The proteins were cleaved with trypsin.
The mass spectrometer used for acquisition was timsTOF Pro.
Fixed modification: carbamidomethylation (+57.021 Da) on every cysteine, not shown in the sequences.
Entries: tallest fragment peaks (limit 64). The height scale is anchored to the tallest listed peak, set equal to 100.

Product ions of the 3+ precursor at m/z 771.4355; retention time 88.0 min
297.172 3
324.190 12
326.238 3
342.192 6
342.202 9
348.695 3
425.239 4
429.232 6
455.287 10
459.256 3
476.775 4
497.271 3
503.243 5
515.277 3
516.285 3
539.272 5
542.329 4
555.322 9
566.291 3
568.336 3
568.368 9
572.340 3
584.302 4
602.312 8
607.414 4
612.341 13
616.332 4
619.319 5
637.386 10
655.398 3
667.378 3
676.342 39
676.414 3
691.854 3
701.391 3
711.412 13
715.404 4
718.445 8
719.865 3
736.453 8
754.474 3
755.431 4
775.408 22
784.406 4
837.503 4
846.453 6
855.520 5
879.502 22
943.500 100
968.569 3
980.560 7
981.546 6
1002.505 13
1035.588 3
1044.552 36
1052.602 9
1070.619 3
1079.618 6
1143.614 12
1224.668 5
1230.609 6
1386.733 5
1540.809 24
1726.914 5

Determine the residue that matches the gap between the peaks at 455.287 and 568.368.
Taking the difference yields 113.081, in agreement with leucine or isoleucine (L/I), residue mass 113.084.

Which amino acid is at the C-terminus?
Arginine, symbol R.

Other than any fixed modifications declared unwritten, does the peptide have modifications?
Affirmative: oxidation on M19.

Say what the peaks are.
619.319 -> y5+ | 676.342 -> y6+ | 775.408 -> y7+ | 846.453 -> y8+ | 943.500 -> y9+ | 1044.552 -> y10+ | 1143.614 -> y11+ | 1035.588 -> y20++ | 342.202 -> b3+ | 455.287 -> b4+ | 568.368 -> b5+ | 655.398 -> b6+ | 754.474 -> b7+ | 855.520 -> b8+ | 1070.619 -> b10+ | 555.322 -> y5-CH4SO+ | 711.412 -> y7-CH4SO+ | 879.502 -> y9-CH4SO+ | 1079.618 -> y11-CH4SO+ | 1224.668 -> y12-H2O+ | 1540.809 -> y15-H2O+ | 1726.914 -> y17-H2O+ | 324.190 -> b3-H2O+ | 637.386 -> b6-H2O+ | 736.453 -> b7-H2O+ | 837.503 -> b8-H2O+ | 1052.602 -> b10-H2O+

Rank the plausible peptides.
ELVLLSVTNTVVTPAVGPM[Oxidation]ISR (99%)

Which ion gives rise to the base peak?
The annotation at m/z 943.500 is y9+, which stands for the last 9 residues (PAVGPMISR), charge 1+.

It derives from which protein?
Vitellogenin 3, phosvitinless isoform X1 (vtg3, A0A1S3T3I9, Salmo salar), residues 261 to 282.

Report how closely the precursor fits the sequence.
Compared with the calculated m/z (771.4346), the error amounts to +1.1 ppm.